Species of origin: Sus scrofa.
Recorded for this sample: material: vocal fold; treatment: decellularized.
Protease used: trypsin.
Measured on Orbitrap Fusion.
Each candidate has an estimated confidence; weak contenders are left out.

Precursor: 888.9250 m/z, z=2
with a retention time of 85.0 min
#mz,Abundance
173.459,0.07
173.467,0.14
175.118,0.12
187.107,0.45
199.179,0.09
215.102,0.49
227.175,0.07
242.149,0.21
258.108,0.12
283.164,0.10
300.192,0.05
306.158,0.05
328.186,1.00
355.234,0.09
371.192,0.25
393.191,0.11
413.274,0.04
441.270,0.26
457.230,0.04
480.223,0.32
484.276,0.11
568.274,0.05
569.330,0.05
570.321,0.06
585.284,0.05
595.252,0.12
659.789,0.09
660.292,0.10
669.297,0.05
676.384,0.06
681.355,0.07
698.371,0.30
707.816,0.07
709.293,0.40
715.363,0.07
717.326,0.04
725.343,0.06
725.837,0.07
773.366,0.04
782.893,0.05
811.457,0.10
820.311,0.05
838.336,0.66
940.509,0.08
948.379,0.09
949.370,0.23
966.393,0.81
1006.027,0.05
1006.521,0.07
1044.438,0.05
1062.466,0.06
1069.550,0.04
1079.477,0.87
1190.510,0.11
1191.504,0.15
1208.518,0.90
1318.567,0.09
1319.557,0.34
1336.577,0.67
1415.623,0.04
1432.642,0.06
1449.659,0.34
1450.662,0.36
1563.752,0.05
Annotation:
| m/z | ion |
|---|---|
| 175.118 | y1+ |
| 306.158 | y2+ |
| 393.191 | y3+ |
| 480.223 | y4+ |
| 595.252 | y5+ |
| 709.293 | y6+ |
| 838.336 | y7+ |
| 966.393 | y8+ |
| 1079.477 | y9+ |
| 1208.518 | y10+ |
| 1336.577 | y11+ |
| 1449.659 | y12+ |
| 215.102 | b2+ |
| 328.186 | b3+ |
| 441.270 | b4+ |
| 569.330 | b5+ |
| 698.371 | b6+ |
| 811.457 | b7+ |
| 948.379 | y8-H2O+ |
| 949.370 | y8-NH3+ |
| 1190.510 | y10-H2O+ |
| 1191.504 | y10-NH3+ |
| 1318.567 | y11-H2O+ |
| 1319.557 | y11-NH3+ |
| 659.789 | y11-H2O++ |
| 1432.642 | y12-NH3+ |
| 773.366 | y13-NH3++ |
| 187.107 | a2+ |
| 300.192 | a3+ |
| 413.274 | a4+ |
| 199.179 | internal IL-CO |
| 227.175 | internal IL |
| 242.149 | internal LQ |
| 258.108 | internal QE |
| 355.234 | internal ILQ |
| 371.192 | internal LQE |
| 484.276 | internal ILQE |
| 660.292 | y11-H2O++ isotope |
| 1450.662 | y12+ isotope |
Candidate peptides:
1) DVILQELQENDSSMR, 99%
Theoretical neutral mass: 1775.8360 Da; Precursor mass error: -0.3 ppm; Intensity explained: 87%; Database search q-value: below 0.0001; From protein: Cytochrome b-c1 complex subunit 1, mitochondrial (UQCRC1, A0A4X1T0P2); Position in protein: 174-188; Residues whose order the peaks leave open: D1-V2